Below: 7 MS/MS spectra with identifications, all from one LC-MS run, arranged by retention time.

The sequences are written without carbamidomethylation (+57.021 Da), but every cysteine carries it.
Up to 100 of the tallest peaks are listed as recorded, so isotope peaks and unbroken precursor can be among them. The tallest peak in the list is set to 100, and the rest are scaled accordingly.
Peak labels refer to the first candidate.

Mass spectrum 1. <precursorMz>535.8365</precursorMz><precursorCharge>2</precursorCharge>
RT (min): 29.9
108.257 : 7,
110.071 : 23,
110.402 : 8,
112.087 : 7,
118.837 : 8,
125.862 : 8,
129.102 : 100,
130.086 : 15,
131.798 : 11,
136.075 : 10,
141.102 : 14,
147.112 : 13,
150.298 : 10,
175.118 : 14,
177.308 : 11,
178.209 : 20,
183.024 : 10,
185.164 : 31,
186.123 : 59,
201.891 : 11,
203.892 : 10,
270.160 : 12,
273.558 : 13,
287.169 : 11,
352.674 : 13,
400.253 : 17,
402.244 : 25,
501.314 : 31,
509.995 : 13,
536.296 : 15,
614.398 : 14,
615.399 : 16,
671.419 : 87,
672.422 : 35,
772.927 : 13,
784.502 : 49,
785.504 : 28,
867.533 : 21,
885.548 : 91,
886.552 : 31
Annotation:
175.118	y1+
402.244	y4+
501.314	y5+
614.398	y6+
671.419	y7+
784.502	y8+
885.548	y9+
186.123	b2+
287.169	b3+
400.253	b4+
867.533	y9-H2O+
112.087	imm(R-NH3)
672.422	y7+ M+1
785.504	y8+ M+1
886.552	y9+ M+1
What it could be:
  GKTLGIVGIGR: 99%
Modified residues: none; Monoisotopic mass: 1069.6608 Da; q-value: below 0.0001

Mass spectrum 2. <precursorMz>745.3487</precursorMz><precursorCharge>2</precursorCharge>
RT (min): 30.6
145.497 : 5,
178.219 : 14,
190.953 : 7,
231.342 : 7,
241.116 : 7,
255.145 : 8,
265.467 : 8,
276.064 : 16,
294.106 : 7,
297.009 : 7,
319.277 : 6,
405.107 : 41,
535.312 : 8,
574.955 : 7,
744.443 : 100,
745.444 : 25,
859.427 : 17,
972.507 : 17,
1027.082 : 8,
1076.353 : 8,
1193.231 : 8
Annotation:
859.427	y7+
972.507	y8+
276.064	b2+
405.107	b3+
What it could be:
  CDEILLNENNQK: 90%
Modified residues: only the fixed ones; Monoisotopic mass: 1488.6879 Da; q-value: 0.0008

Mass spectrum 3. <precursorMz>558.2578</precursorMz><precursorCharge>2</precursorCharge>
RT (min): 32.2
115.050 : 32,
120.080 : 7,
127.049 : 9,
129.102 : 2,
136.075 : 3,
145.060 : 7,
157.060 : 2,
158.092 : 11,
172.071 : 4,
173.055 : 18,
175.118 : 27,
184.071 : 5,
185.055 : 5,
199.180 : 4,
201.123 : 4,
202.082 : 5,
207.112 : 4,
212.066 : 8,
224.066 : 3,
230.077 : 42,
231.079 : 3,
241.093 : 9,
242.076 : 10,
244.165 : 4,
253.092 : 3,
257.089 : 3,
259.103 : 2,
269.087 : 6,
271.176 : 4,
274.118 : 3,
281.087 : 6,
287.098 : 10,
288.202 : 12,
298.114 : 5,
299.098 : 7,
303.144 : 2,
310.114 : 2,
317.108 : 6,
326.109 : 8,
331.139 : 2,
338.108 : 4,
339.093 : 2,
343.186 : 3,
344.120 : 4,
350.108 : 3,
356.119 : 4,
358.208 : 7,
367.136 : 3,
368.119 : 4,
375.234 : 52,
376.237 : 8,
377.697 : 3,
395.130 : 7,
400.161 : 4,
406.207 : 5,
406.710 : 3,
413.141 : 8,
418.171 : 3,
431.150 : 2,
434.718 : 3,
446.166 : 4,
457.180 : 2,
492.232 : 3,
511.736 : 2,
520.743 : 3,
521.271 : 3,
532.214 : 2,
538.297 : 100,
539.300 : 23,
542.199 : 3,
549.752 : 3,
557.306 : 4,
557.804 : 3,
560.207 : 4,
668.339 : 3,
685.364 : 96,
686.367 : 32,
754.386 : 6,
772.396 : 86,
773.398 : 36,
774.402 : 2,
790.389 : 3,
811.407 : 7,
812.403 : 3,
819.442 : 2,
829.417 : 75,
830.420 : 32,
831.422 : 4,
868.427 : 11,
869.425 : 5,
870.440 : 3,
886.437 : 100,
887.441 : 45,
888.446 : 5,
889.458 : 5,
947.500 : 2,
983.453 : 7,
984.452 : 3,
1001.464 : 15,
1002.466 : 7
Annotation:
175.118	y1+
288.202	y2+
375.234	y3+
538.297	y4+
685.364	y5+
343.186	y5++
772.396	y6+
829.417	y7+
886.437	y8+
1001.464	y9+
115.050	b2+
230.077	b3+
287.098	b4+
344.120	b5+
431.150	b6+
158.092	y1-NH3+
271.176	y2-NH3+
358.208	y3-NH3+
521.271	y4-NH3+
668.339	y5-NH3+
754.386	y6-H2O+
377.697	y6-H2O++
811.407	y7-H2O+
406.207	y7-H2O++
868.427	y8-H2O+
434.718	y8-H2O++
983.453	y9-H2O+
492.232	y9-H2O++
520.743	y10-H2O++
212.066	b3-H2O+
269.087	b4-H2O+
326.109	b5-H2O+
413.141	b6-H2O+
560.207	b7-H2O+
202.082	a3+
259.103	a4+
127.049	int. GS-H2O
145.060	int. GS
173.055	int. GD
201.123	int. SL
317.108	int. DGGS
120.080	imm(F)
136.075	imm(Y)
231.079	b3+ M+1
376.237	y3+ M+1
406.710	y7-H2O++ M+1
539.300	y4+ M+1
686.367	y5+ M+1
773.398	y6+ M+1
774.402	y6+ M+2
812.403	y7-H2O+ M+1
830.420	y7+ M+1
831.422	y7+ M+2
869.425	y8-H2O+ M+1
887.441	y8+ M+1
888.446	y8+ M+2
984.452	y9-H2O+ M+1
1002.466	y9+ M+1
What it could be:
  GGDGGSFYSLR: 99%
Modified residues: none; Monoisotopic mass: 1114.5043 Da; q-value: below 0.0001

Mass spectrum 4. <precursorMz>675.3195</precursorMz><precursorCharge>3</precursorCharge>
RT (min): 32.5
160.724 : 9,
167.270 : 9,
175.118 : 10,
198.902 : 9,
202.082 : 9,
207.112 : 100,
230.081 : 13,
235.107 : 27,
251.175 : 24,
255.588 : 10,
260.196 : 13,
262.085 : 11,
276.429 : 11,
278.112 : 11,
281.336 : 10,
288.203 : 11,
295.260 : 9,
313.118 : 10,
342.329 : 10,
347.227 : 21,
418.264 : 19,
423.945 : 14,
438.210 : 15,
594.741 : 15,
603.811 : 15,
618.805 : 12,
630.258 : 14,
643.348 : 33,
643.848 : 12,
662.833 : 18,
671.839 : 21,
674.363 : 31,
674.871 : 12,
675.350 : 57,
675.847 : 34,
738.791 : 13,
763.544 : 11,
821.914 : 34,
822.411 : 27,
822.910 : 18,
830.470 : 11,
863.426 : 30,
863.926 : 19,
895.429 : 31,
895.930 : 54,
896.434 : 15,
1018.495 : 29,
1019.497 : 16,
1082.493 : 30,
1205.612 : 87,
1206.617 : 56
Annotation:
260.196	y2+
347.227	y3+
418.264	y4+
830.470	y8+
1205.612	y11+
671.839	y12++
821.914	y15++
895.429	y16++
235.107	b2+
662.833	y12-H2O++
863.426	y16-CH4SO++
738.791	b13-NH3++
207.112	a2+
202.082	int. NS
262.085	int. M(+15.99)N
278.112	int. YN
438.210	int. NSVH
822.411	y15++ M+1
822.910	y15++ M+2
863.926	y16-CH4SO++ M+1
895.930	y16++ M+1
896.434	y16++ M+2
1206.617	y11+ M+1
What it could be:
  AYM(+15.99)NSVHPDYNNAIASLK: 90%
Modified residues: oxidation on M3; Monoisotopic mass: 2022.9469 Da; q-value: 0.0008

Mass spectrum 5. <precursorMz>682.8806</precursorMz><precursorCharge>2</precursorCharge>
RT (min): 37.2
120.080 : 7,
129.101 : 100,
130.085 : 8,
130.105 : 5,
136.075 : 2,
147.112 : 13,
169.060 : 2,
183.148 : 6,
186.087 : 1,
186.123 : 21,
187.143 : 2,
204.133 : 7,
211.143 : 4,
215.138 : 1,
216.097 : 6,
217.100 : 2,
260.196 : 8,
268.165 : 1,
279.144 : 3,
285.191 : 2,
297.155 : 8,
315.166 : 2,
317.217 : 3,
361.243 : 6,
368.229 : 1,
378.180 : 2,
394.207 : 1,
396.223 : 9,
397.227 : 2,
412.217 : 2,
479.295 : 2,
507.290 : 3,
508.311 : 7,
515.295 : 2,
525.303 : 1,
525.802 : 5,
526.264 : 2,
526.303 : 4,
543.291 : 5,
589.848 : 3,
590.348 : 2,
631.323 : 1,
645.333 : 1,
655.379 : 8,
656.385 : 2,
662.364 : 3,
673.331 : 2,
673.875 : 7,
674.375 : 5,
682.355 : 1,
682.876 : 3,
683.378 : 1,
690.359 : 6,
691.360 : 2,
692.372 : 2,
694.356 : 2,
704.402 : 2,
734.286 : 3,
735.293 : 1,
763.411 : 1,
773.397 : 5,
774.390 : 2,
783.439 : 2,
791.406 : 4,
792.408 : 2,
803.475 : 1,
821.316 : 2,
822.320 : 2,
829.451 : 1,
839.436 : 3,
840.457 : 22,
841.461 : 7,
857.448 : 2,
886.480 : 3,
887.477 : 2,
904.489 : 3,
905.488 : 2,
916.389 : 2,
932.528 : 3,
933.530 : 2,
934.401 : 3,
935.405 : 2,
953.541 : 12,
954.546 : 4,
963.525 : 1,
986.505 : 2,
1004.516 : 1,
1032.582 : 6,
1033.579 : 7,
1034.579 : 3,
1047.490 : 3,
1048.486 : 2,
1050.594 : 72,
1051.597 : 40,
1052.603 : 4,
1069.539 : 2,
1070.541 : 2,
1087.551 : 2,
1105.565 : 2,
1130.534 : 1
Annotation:
147.112	y1+
260.196	y2+
361.243	y3+
508.311	y4+
655.379	y5+
783.439	y6+
840.457	y7+
953.541	y8+
1050.594	y9+
525.802	y9++
589.848	y10++
315.166	b3+
412.217	b4+
525.303	b5+
857.448	b8+
1004.516	b9+
1105.565	b10+
129.101	y1-H2O+
130.085	y1-NH3+
1032.582	y9-H2O+
169.060	b2-H2O+
297.155	b3-H2O+
394.207	b4-H2O+
507.290	b5-H2O+
692.372	b7-H2O+
839.436	b8-H2O+
986.505	b9-H2O+
1087.551	b10-H2O+
829.451	a8+
673.875	parent-H2O++
682.876	parent++
183.148	int. PL-CO
186.087	int. GQ
186.123	int. GK
187.143	int. TL-CO
211.143	int. PL
215.138	int. TL
268.165	int. PLG
396.223	int. PLGQ
543.291	int. PLGQF
690.359	int. PLGQFF
120.080	imm(F)
130.105	y1-H2O+ M+1
397.227	int. PLGQ M+1
526.303	y9++ M+1
590.348	y10++ M+1
656.385	y5+ M+1
674.375	parent-H2O++ M+1
683.378	parent++ M+1
691.360	int. PLGQFF M+1
841.461	y7+ M+1
954.546	y8+ M+1
1033.579	y9-H2O+ M+1
1034.579	y9-H2O+ M+2
1051.597	y9+ M+1
1052.603	y9+ M+2
What it could be:
  EGKPLGQFFTLK: 99%
Modified residues: none; Monoisotopic mass: 1363.7500 Da; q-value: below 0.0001

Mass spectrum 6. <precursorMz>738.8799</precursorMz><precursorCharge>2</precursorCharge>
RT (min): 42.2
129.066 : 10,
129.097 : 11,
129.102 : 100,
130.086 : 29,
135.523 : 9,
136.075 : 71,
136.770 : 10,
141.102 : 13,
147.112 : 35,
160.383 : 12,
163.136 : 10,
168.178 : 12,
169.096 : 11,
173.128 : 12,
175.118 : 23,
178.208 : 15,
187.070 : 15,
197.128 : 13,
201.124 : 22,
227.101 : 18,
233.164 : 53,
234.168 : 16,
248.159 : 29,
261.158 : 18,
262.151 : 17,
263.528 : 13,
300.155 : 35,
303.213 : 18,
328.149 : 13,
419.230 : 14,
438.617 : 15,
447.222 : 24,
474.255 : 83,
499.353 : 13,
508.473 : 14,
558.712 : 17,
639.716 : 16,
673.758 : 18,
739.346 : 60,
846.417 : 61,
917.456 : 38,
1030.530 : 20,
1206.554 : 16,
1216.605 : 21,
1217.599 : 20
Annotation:
147.112	y1+
248.159	y2+
474.255	y4+
846.417	y8+
917.456	y9+
1030.530	y10+
1216.605	y12+
261.158	b2+
447.222	b4+
129.102	y1-H2O+
130.086	y1-NH3+
233.164	a2+
419.230	a4+
129.066	int. AG
173.128	int. IS-CO
187.070	int. GE
201.124	int. IS
227.101	int. PE
300.155	int. LGE
328.149	int. PET
234.168	a2+ M+1
1217.599	y12+ M+1
What it could be:
  FLGELAGISDPETK: 99%
Modified residues: none; Monoisotopic mass: 1475.7508 Da; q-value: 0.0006

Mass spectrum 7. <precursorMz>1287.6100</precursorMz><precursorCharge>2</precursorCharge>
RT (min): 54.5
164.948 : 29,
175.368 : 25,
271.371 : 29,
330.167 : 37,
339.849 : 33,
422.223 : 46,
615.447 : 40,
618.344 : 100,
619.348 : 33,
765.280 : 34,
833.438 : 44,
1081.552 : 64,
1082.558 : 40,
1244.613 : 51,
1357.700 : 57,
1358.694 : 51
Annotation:
422.223	y4+
618.344	y6+
833.438	y8+
1081.552	y10+
1244.613	y11+
1357.700	y12+
330.167	b3+
619.348	y6+ M+1
1082.558	y10+ M+1
1358.694	y12+ M+1
What it could be:
  TDIACANGDWILYTFTNPVTSSK: 90%
Modified residues: only the fixed ones; Monoisotopic mass: 2573.2108 Da; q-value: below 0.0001

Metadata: Organism of origin: Flavobacterium johnsoniae UW101. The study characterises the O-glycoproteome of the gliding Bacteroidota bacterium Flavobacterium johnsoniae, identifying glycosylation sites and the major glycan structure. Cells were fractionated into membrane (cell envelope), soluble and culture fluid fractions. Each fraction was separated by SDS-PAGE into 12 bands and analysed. Proteins were digested with trypsin. Spectra from Orbitrap Fusion Lumos.